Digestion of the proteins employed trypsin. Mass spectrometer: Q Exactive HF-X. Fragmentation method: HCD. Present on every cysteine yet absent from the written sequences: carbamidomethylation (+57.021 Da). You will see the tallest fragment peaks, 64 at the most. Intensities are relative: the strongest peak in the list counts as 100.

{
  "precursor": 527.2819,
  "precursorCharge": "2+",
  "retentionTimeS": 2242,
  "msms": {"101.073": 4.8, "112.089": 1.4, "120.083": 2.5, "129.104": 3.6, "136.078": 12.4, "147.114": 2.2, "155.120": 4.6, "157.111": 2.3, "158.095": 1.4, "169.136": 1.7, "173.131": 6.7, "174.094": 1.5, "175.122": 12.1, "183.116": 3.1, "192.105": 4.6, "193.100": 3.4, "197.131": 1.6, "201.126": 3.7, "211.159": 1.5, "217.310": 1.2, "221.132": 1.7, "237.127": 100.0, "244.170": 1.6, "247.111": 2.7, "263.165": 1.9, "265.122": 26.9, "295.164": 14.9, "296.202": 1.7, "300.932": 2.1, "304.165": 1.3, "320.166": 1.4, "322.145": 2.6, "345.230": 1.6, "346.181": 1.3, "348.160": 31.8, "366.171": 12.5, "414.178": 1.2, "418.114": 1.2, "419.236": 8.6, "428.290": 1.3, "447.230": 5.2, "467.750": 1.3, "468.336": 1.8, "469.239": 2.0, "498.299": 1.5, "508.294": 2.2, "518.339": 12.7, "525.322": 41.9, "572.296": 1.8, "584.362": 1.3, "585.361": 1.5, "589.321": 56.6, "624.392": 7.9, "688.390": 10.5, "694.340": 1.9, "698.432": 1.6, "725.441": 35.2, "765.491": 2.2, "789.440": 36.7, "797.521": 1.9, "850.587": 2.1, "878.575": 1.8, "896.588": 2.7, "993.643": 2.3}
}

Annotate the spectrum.
y1 +R 175.122, y3 +VA 345.230, y5 +PM(ox) 589.321, y5^2 295.164, y6 +V 688.390, y7 +T 789.440, b2 +TY 265.122, b3 +T 366.171, y1-H2O 157.111, y1-NH3 158.095, y5-CH4SO 525.322, y5-NH3 572.296, y5-CH4SO^2 263.165, y6-CH4SO 624.392, y7-CH4SO 725.441, y8-H2O^2 467.750, b2-H2O 247.111, b3-H2O 348.160, b4-H2O 447.230, a2 237.127, internal-VP-CO 169.136, internal-TV-CO 173.131, internal-TV-H2O 183.116, internal-VP 197.131, internal-TV 201.126, immonium R-NH3 112.089, immonium Y 136.078

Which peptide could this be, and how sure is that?
TYTVPM(ox)VAR (firm, 99%)

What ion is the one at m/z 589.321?
The ion observed at m/z 589.321 is y5. It represents the last 5 residues (PMVAR), charge 1+.

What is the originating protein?
DNA-directed RNA polymerase subunit beta' (rpoC, P77839, Brochothrix thermosphacta), residues 1001 to 1009.

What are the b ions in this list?
b2 and b3.